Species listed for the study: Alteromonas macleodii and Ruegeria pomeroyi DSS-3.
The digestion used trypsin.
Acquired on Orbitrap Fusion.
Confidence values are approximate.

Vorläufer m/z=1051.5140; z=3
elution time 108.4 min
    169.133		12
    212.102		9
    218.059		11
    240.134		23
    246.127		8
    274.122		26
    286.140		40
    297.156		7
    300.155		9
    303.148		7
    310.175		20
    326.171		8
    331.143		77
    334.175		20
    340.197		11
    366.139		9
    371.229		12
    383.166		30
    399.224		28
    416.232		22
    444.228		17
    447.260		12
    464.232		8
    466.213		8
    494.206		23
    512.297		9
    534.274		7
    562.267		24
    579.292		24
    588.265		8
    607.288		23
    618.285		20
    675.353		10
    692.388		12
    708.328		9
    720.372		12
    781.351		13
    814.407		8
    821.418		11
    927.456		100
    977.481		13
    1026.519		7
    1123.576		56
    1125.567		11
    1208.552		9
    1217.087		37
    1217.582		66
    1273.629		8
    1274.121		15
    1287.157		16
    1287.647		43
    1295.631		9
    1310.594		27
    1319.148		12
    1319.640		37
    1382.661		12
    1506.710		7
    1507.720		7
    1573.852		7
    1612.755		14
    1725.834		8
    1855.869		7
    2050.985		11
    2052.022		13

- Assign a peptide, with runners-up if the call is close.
  LC[Carbamidomethyl]GLYLPNGNPVELTESGDPVPGGKYDYK (confident)

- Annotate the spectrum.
  212.102 → internal PN
218.059 → internal C[Carbamidomethyl]G
246.127 → a2
274.122 → b2
303.148 → a3
310.175 → y2
326.171 → internal PVE
331.143 → b3
334.175 → internal GLY
340.197 → internal PGGK
383.166 → internal PNGN
416.232 → a4
444.228 → b4
447.260 → internal GLYL
464.232 → y8++
494.206 → internal C[Carbamidomethyl]GLY
579.292 → a5
588.265 → y4
607.288 → b5
618.285 → internal PGGKYD
720.372 → b6
927.456 → y8
977.481 → y18++
1026.519 → y9
1123.576 → y10
1208.552 → y23-NH3++
1217.087 → y23++
1217.582 → y23++ isotope
1273.629 → y24++
1274.121 → b25-H2O++
1295.631 → y12
1382.661 → y13
1612.755 → y15
1725.834 → y16
2050.985 → y19